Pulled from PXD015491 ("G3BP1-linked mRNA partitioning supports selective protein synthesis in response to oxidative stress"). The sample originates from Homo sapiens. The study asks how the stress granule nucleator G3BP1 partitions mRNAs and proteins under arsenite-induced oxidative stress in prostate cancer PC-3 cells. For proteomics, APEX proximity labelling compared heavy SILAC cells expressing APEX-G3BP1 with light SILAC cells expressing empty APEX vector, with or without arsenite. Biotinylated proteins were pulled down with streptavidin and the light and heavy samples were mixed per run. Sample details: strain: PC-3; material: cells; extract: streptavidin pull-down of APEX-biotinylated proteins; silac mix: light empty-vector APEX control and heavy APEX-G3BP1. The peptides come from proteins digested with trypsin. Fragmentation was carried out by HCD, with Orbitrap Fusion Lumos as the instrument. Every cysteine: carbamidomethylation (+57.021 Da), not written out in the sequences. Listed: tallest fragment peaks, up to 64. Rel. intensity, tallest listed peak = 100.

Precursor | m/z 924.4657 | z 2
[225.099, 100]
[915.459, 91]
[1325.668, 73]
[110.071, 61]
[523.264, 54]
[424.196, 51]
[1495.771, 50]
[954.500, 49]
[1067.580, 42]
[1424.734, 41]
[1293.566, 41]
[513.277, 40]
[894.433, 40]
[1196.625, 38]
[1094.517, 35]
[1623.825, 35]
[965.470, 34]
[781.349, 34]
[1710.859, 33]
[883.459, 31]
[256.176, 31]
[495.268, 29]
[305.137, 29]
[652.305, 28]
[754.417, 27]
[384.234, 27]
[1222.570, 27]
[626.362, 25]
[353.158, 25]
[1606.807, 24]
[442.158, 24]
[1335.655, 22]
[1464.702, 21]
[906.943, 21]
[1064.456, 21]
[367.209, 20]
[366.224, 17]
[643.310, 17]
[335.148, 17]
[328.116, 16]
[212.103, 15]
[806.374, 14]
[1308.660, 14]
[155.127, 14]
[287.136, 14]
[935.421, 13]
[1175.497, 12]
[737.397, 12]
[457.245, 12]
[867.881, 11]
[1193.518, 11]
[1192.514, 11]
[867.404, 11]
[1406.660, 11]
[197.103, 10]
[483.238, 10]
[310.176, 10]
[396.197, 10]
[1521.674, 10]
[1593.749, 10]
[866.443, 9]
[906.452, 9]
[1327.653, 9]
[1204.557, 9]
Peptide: HSQAVEELAEQLEQTK(+8.01) (0.99)
Theoretical neutral mass: 1846.9152 Da; Intensity explained: 79%; Cleavages seen: 15 of 15; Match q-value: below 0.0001; Observed mass: 1846.917 Da
Marked peaks: H immonium (110.071) | y1 (155.127) | a2 (197.103) | b2 (225.099) | y2 (256.176) | internal SQA (287.136) | b3-H2O (335.148) | b3 (353.158) | y3-H2O (366.224) | y3-NH3 (367.209) | y3 (384.234) | a4 (396.197) | b4 (424.196) | b9 2+ (483.238) | y4-H2O (495.268) | y4 (513.277) | b5 (523.264) | y5 (626.362) | b6 (652.305) | y6-NH3 (737.397) | y6 (754.417) | b7 (781.349) | y7-NH3 (866.443) | y7 (883.459) | b8 (894.433) | precursor-H2O 2+ (915.459) | y8 (954.500) | b9 (965.470) | y9 (1067.580) | b10 (1094.517) | y10 (1196.625) | b11-H2O (1204.557) | b11 (1222.570) | y11 (1325.668) | b12 (1335.655) | y12 (1424.734) | b13 (1464.702) | y13 (1495.771) | y14-NH3 (1606.807) | y14 (1623.825) | y15 (1710.859)